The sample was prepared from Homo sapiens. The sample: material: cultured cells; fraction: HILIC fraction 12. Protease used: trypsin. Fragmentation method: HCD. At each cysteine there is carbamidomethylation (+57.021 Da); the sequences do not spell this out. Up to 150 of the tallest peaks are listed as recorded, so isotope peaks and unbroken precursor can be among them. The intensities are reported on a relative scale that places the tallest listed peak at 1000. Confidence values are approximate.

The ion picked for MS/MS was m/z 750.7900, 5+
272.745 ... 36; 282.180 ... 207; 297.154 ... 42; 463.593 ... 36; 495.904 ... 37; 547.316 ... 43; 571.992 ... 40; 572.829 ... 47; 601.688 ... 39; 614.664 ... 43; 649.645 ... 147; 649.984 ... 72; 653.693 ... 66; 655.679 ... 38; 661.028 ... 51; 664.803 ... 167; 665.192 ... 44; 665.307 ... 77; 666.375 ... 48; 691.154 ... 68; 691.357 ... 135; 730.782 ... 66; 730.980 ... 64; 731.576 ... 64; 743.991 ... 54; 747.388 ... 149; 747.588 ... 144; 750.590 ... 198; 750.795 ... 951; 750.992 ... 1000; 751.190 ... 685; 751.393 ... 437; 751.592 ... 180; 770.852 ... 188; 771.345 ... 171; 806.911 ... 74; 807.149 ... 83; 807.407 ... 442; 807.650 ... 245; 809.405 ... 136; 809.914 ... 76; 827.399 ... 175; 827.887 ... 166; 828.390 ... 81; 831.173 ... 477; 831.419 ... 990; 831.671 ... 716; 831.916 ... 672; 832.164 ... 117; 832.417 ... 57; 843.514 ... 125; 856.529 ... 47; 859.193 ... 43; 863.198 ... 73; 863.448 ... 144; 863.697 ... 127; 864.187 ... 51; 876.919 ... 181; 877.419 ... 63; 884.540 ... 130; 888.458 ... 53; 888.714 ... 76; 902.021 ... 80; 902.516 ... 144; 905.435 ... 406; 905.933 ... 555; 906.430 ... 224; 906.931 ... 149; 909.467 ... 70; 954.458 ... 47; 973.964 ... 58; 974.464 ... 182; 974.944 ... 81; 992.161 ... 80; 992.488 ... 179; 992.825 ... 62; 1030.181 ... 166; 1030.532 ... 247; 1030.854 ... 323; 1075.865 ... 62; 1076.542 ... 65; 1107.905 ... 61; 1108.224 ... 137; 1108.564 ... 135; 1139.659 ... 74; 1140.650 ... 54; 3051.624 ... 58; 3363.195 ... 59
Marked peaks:
750.992: precursor(5+) 13C
750.795: precursor(5+)
751.190: precursor(5+) 13C2
905.933: y15(2+) 13C
751.393: precursor(5+) 13C3
905.435: y15(2+)
906.430: y15(2+) 13C2
282.180: b3-18
770.852: y12(2+)
876.919: y14(2+)
992.488: y24(3+)
827.399: y13(2+)
664.803: y10(2+)
1030.181: y25(3+)
906.931: y15(2+) 13C3
747.388: precursor-17(5+)
649.645: y16(3+)
747.588: precursor-17(5+) 13C
902.516: b15(2+)
1108.224: y27(3+)
1108.564: y27(3+) 13C
665.307: y10(2+) 13C
649.984: y16(3+) 13C
730.980: y30(5+)
877.419: y14(2+) 13C
992.825: y24(3+) 13C
1075.865: y26(3+)
973.964: y16(2+)
What it could be:
1) VTVKPHLLYRPLEQ[Deamidated]QHGVIPDRDAEFCLFDR [very low]
2) VTVKPHLLYRPLEQQ[Deamidated]HGVIPDRDAEFCLFDR [very low]
3) VTVKPHLLYRPLEQQHGVIPDRDAEFCLFDR via the M+1 peak [very low]
Species: Homo sapiens | Precursor neutral mass: 3748.914 Da